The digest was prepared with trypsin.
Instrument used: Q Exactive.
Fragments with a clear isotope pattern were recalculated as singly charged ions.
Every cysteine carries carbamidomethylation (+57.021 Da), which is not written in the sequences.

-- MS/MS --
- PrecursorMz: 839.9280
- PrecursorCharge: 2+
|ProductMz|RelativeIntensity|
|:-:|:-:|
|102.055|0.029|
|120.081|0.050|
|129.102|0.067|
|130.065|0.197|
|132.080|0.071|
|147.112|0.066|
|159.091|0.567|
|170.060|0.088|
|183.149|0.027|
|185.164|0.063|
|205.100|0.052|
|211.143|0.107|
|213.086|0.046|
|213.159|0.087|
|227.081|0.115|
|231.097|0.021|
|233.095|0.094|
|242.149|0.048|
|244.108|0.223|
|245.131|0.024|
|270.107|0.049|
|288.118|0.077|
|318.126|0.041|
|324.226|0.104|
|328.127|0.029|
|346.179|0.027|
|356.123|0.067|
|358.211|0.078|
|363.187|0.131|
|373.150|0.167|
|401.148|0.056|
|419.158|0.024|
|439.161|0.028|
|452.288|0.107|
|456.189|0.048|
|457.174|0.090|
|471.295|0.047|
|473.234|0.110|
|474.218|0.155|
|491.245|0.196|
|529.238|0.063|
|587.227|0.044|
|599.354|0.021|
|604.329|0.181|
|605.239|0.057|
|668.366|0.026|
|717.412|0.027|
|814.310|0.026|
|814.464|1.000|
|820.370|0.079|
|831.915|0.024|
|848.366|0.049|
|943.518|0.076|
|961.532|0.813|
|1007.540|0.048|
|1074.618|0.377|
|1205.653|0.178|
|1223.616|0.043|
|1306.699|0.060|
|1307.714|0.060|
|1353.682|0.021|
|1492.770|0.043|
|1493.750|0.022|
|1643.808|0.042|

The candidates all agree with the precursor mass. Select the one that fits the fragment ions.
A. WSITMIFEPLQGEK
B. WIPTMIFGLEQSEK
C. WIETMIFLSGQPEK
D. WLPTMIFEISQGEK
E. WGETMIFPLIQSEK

Result: E, WGETMIFPLIQSEK.

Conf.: confident, 99%
Peak labels: imm. E = 102.055, imm. F = 120.081, y1-18 = 129.102, y1 = 147.112, imm. W = 159.091, internal PL-28 = 183.149, internal TM-28 = 205.100, internal PL = 211.143, internal ET-18 = 213.086, internal ET = 231.097, internal TM = 233.095, internal IQ = 242.149, b2 = 244.108, internal MI = 245.131, internal GET-18 = 270.107, internal GET = 288.118, internal PLI = 324.226, internal TMI = 346.179, internal IFP = 358.211, y3 = 363.187, b3 = 373.150, internal GETM = 419.158, internal PLIQ = 452.288, b4-18 = 456.189, internal IFPL = 471.295, y4-18 = 473.234, y4-17 = 474.218, y4 = 491.245, b5-18 = 587.227, y5 = 604.329, b5 = 605.239, y6 = 717.412, y7 = 814.464, y8-18 = 943.518, y8 = 961.532, y9 = 1074.618, y10 = 1205.653, y11 = 1306.699, y13 = 1492.770